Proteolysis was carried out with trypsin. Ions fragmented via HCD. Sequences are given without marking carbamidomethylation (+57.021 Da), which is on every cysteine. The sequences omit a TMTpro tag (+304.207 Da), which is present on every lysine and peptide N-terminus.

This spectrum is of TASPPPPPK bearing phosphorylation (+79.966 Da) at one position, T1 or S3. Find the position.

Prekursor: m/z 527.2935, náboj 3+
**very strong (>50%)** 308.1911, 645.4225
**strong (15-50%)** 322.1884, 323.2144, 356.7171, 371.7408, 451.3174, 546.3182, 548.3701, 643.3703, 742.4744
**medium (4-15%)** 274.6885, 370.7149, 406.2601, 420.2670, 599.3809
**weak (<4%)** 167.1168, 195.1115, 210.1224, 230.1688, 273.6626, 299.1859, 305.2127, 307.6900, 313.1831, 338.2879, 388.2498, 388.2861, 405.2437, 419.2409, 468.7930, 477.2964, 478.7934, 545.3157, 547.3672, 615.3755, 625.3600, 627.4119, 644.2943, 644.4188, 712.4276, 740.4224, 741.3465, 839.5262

Modification site S3, peptide TAS[Phospho]PPPPPK. Agreement with b1 at 406.2601 and b2 at 477.2964 is found for S3 but not for T1.

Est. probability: 0.99
Marked peaks: 645.4225: y3 | 548.3701: y2 | 546.3182: b3-H3PO4 | 742.4744: y4 | 323.2144: y3++ | 451.3174: y1 | 371.7408: y4++ | 643.3703: b4-H3PO4 | 420.2670: y5++ | 406.2601: b1 | 274.6885: y2++ | 195.1115: int PP | 741.3465: b4 | 644.2943: b3 | 477.2964: b2 | 468.7930: y6++ | 305.2127: whole tag | 839.5262: y5 | 167.1168: int PP-CO | 740.4224: b5-H3PO4 | 627.4119: y3-H2O